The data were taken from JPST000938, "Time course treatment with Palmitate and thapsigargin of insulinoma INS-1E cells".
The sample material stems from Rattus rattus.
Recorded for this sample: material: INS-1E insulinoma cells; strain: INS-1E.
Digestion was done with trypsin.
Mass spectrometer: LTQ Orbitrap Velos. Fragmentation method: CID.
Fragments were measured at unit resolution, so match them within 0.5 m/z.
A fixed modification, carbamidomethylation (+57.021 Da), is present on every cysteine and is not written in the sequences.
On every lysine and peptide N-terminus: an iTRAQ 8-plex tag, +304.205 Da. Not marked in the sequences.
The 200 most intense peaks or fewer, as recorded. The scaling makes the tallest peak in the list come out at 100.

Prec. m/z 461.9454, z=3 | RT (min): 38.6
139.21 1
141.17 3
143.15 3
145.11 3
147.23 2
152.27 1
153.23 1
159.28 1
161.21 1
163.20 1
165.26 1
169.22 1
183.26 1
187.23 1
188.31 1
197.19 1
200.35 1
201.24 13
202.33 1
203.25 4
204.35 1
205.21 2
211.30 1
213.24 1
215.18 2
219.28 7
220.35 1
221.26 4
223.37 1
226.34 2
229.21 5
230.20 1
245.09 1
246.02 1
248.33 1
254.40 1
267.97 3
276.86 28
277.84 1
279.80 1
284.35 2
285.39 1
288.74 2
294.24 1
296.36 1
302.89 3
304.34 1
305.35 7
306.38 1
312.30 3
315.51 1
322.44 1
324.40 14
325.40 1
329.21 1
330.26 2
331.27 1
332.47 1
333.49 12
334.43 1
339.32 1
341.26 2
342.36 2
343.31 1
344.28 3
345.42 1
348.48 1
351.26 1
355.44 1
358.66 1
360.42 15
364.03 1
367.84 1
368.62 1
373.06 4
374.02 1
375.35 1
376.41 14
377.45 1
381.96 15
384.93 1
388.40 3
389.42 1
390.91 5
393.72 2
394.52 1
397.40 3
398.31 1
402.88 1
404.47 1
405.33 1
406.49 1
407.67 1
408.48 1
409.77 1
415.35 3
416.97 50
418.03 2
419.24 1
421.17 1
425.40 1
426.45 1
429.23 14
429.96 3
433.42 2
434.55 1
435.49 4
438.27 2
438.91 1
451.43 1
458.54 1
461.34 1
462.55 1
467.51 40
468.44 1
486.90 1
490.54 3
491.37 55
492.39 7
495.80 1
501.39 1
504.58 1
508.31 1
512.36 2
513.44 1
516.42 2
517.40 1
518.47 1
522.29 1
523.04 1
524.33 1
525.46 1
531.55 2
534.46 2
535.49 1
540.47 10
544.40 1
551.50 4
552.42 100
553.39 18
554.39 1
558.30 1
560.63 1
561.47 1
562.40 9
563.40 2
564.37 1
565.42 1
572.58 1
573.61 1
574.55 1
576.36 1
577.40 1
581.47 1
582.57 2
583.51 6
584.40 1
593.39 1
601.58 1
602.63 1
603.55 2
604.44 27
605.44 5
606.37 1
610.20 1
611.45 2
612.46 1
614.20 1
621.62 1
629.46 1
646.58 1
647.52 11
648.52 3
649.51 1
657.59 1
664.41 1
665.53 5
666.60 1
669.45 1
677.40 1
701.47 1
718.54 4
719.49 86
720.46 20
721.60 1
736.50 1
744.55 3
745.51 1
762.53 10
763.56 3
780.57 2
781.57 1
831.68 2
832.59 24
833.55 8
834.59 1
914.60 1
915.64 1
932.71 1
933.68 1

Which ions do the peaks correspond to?
552.42 = y(2); 276.86 = y(2)^2; 665.53 = y(3); 333.49 = y(3)^2; 390.91 = y(4)^2; 376.41 = b(1); 491.37 = b(2); 604.44 = b(3); 719.49 = b(4); 360.42 = b(4)^2; 832.59 = b(5); 416.97 = b(5)^2; 467.51 = b(6)^2; 433.42 = y(1)-18; 534.46 = y(2)-18; 647.52 = y(3)-18; 762.53 = y(4)-18; 381.96 = y(4)-18^2; 377.45 = b(1)+i; 434.55 = y(1)-18+i; 492.39 = b(2)+i; 535.49 = y(2)-18+i; 553.39 = y(2)+i; 605.44 = b(3)+i; 666.60 = y(3)+i; 720.46 = b(4)+i; 833.55 = b(5)+i

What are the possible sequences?
ADIDLTK [probable, 85%]; or ADLDITK [outside chance, 10%]

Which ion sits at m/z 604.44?
m/z 604.44, ion b(3), the first 3 residues (ADI), charge 1+.

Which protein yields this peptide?
Small ribosomal subunit protein uS13 (Rps18, P62271, Rattus norvegicus), residues 48 to 54 (not unique: other genes encoding it, 4).

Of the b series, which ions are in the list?
b1, b2, b3, b4, b5 and b6.

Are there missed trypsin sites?
None were missed.